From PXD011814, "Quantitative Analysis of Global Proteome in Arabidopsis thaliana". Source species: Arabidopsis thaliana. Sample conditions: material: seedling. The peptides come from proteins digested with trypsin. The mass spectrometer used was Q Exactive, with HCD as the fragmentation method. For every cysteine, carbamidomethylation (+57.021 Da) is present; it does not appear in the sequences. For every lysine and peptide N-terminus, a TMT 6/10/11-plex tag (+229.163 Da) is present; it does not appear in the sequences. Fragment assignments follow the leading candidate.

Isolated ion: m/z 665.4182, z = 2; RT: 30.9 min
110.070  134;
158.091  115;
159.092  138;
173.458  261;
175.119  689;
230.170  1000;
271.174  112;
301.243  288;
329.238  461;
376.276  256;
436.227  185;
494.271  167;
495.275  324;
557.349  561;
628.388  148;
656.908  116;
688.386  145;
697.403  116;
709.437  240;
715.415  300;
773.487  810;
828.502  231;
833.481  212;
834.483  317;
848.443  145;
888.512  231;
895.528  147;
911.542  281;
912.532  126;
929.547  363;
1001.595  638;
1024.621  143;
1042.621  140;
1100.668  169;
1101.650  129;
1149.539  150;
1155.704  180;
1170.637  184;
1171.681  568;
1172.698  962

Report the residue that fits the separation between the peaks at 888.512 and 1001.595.
The residue matching the gap of 113.083 is leucine or isoleucine (L/I), residue mass 113.084.

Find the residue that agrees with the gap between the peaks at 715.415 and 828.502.
Peak-to-peak difference 113.087; matches leucine or isoleucine (L/I), residue mass 113.084.

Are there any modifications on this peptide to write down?
None to report.

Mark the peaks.
* 175.119 = y1
* 773.487 = y7
* 888.512 = y8
* 1001.595 = y9
* 329.238 = b1
* 557.349 = b3
* 628.388 = b4
* 715.415 = b5
* 828.502 = b6
* 929.547 = b7
* 158.091 = y1-NH3
* 271.174 = y2-NH3
* 697.403 = b5-H2O
* 911.542 = b7-H2O
* 1024.621 = b8-H2O
* 301.243 = a1
* 656.908 = prec-NH3^2
* 230.170 = cleaved tag

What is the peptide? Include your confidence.
VIDASLTLIR (confidence 99%)

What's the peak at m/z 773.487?
Peak at m/z 773.487, assigned y7: the last 7 residues (ASLTLIR), charge 1+.